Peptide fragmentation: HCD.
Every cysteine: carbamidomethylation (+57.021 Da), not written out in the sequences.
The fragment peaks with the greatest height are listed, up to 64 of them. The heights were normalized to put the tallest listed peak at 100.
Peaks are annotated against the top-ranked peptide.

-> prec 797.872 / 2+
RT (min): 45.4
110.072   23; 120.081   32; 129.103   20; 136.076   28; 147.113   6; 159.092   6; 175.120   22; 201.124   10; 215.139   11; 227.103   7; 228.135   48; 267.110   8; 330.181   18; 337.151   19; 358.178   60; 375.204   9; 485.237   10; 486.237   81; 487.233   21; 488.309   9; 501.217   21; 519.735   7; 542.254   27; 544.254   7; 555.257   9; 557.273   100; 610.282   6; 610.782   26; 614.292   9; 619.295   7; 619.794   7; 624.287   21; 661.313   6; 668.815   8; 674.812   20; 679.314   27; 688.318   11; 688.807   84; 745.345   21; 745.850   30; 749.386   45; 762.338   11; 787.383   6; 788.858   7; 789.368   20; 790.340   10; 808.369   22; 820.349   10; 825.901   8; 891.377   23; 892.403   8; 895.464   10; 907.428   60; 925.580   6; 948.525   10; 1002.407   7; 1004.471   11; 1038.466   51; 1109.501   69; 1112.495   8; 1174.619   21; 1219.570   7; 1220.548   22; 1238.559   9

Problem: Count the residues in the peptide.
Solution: It contains 14 residues.

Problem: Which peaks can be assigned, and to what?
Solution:
110.072 imm H
120.081 imm F
201.124 y2-H2O
228.135 int(VQ)
267.110 int(EH)
330.181 a3
358.178 b3
375.204 int(FVQ)
485.237 y4
486.237 b4
519.735 y9++
542.254 y5
555.257 y10++
557.273 b5
610.282 y11-H2O++
610.782 y11-NH3++
619.295 y11++
619.794 y11++ 13C
624.287 b11++
661.313 y6-H2O
668.815 y12++
679.314 y6
688.318 b6
688.807 b12++
745.345 b13++
745.850 b13++ 13C
787.383 b7
788.858 parent-H2O++
789.368 parent-NH3++
790.340 y7-H2O
808.369 y7
907.428 y8
1038.466 y9
1109.501 y10
1219.570 y11-H2O
1220.548 y11-NH3

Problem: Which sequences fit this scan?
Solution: [-17.0265]-QFVQAMVEHGHELS
Match confidence: high, 99%

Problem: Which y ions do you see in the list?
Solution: y4, y5, y6, y7, y8, y9, y10, y11 and y12.